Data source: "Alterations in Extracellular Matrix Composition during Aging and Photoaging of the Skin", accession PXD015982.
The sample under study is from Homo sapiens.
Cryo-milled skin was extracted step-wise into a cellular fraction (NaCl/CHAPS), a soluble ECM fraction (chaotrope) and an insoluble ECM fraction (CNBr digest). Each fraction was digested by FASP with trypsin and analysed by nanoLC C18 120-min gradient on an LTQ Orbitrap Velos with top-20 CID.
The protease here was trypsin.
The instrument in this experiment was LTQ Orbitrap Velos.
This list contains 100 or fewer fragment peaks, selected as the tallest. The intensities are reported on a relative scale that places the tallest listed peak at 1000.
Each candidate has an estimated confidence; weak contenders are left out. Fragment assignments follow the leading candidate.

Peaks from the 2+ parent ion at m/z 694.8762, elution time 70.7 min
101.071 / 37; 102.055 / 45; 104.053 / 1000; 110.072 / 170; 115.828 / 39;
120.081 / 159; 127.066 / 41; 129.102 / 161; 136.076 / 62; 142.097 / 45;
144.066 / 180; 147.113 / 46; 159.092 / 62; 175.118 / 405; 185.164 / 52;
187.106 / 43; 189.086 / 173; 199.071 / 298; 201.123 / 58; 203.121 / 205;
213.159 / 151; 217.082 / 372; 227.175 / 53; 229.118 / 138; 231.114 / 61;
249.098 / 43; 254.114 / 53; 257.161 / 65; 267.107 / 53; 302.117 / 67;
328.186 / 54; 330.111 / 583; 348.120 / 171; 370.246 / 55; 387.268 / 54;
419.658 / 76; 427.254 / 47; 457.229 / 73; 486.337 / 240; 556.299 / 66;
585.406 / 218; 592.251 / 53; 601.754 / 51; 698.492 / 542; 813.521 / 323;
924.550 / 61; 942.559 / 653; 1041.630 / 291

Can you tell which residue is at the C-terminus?
That is arginine (R).

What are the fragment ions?
175.118 y1 +R; 387.268 y3 +LV; 486.337 y4 +V; 585.406 y5 +V; 698.492 y6 +L; 813.521 y7 +D; 942.559 y8 +E; 1041.630 y9 +V; 217.082 b2 +DT; 348.120 b3 +M; 257.161 y2-NH3; 370.246 y3-NH3; 924.550 y8-H2O; 199.071 b2-H2O; 330.111 b3-H2O; 189.086 a2; 185.164 internal LV-CO; 201.123 internal VE-CO; 203.121 internal MV-CO; 213.159 internal LV; 229.118 internal VE; 231.114 internal MV; 328.186 internal DLV; 427.254 internal DLVV; 457.229 internal VEDL; 102.055 imm E; 104.053 imm M

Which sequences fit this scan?
DTMVEDLVVLVR
Conf.: secure

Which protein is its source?
Complement component C8 beta chain (C8B, P07358), residues 417 to 428.

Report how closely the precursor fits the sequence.
Error in ppm: -0.2 (calculated m/z 694.8763).